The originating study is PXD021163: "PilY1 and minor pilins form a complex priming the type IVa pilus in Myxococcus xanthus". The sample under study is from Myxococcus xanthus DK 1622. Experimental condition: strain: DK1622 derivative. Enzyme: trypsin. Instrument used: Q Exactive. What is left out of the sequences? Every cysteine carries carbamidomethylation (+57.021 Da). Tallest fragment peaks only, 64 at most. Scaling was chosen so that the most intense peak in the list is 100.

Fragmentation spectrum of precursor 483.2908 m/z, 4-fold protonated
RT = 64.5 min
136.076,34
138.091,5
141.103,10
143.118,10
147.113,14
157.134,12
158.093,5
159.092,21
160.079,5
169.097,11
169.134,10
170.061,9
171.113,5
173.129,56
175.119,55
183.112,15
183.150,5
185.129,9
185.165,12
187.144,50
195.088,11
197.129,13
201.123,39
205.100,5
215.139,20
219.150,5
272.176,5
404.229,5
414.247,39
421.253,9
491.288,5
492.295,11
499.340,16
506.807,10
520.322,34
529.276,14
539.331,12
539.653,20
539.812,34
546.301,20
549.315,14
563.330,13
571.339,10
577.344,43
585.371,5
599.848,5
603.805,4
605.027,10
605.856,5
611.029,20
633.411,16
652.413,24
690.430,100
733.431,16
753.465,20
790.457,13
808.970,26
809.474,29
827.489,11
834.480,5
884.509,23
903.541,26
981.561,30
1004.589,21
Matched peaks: {"175.119": "y1+", "421.253": "y3+", "520.322": "y4+", "633.411": "y5+", "690.430": "y6+", "827.489": "y7+", "414.247": "y7++", "884.509": "y8+", "981.561": "y9+", "491.288": "y9++", "539.812": "y10++", "808.970": "y15++", "539.653": "y15+++", "577.344": "y16+++", "611.029": "y17+++", "201.123": "b2+", "158.093": "y1-NH3+", "404.229": "y3-NH3+", "183.112": "b2-H2O+", "173.129": "a2+", "141.103": "internal PA-CO", "143.118": "internal GI-CO", "169.097": "internal PA", "171.113": "internal GI", "187.144": "internal TL-CO", "195.088": "internal GH", "197.129": "internal TL-H2O", "215.139": "internal TL", "809.474": "y15++ M+1"}
Best hit: VTLTLRPAPPGHGIVFVR (confidence 99%)
Mods: none | Molecular formula: C90H148N26O21 | Theoretical neutral mass: 1929.1312 Da | Error: +1.5 ppm | Protein match: UDP-3-O-acyl-N-acetylglucosamine deacetylase (lpxC, Q1D2K0) | Residues: 28-45 | Protein's organism: Myxococcus xanthus | Observed mass: 1929.134 Da